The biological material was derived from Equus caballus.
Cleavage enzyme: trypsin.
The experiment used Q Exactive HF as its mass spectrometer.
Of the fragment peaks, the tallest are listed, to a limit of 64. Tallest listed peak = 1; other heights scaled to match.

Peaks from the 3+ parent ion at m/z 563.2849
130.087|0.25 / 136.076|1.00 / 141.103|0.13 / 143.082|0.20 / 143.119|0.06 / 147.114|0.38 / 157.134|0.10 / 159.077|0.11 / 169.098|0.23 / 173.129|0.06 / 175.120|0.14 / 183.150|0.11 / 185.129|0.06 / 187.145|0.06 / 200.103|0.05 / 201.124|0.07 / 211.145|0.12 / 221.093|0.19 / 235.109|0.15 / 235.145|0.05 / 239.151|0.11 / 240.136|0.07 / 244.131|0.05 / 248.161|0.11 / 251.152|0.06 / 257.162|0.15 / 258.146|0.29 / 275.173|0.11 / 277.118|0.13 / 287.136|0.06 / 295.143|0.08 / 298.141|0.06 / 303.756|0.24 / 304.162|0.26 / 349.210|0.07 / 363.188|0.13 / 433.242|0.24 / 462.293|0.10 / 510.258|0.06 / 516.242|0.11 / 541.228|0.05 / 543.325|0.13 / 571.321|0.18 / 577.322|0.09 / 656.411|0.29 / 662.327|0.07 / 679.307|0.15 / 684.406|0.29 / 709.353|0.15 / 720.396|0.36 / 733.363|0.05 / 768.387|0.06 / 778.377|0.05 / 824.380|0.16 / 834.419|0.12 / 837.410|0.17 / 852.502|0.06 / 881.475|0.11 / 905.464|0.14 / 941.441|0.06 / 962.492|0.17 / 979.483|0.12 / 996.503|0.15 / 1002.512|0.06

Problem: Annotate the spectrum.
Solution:
  136.076 immonium Y
  147.114 y1
  258.146 y2-NH3
  130.087 y1-NH3
  433.242 y4
  143.082 b2
  824.380 y7
  709.353 y6
  257.162 y2-H2O
  979.483 b9
  275.173 y2
  287.136 int(SAQ)
  244.131 b3
  733.363 b7-H2O

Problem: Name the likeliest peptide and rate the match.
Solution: AATSRYTLN[Deamidated]FESAQK [99%]

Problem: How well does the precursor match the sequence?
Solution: Using the theoretical m/z of 563.2810, one obtains an error of +6.8 ppm.

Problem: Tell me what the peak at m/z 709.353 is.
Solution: m/z 709.353 represents y6, namely the last 6 residues (FESAQK), charge 1+.

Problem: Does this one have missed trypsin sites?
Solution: 1 left uncut: after R5.